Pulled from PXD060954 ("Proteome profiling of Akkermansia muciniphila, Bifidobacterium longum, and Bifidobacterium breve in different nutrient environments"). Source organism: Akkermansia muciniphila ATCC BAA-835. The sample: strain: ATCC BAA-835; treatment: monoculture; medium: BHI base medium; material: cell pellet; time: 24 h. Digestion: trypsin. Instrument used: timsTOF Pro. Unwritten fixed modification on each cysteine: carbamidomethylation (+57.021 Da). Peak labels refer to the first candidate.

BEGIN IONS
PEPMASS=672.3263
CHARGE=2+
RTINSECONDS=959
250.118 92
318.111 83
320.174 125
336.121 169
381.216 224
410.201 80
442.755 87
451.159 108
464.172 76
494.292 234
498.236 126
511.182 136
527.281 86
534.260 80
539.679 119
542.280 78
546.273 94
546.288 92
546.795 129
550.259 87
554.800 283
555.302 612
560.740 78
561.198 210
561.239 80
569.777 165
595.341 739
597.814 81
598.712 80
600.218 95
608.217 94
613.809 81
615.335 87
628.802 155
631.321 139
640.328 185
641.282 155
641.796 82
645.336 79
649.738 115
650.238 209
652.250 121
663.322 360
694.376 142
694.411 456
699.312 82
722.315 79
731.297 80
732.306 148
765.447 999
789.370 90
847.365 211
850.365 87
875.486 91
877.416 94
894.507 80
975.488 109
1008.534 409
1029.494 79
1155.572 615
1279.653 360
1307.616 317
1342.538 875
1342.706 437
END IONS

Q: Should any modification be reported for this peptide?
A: Yes, the peptide carries oxidation on M3.

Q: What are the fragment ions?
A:
| m/z | ion |
|---|---|
| 381.216 | y(3) +FSK |
| 494.292 | y(4) +L |
| 595.341 | y(5) +T |
| 694.411 | y(6) +V |
| 765.447 | y(7) +A |
| 1008.534 | y(9) +DQ |
| 1155.572 | y(10) +M[+15.9949] |
| 628.802 | y(11)^2 +T |
| 336.121 | b(3) +STM[+15.9949] |
| 650.238 | b(6) +DQA |
| 850.365 | b(8) +VT |
| 875.486 | y(8)-H2O |
| 569.777 | y(10)-NH3^2 |
| 318.111 | b(3)-H2O |
| 561.198 | b(5)-H2O |
| 731.297 | b(7)-H2O |
| 640.328 | parent-CH4SO^2 |
| 663.322 | parent-H2O^2 |

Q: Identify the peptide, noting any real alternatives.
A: STM[+15.9949]DQAVTLFSK
Confidence in the match: 99%
Close rivals: nothing close

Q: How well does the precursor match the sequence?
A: The theoretical m/z is 672.3292, which gives an error of -4.3 ppm.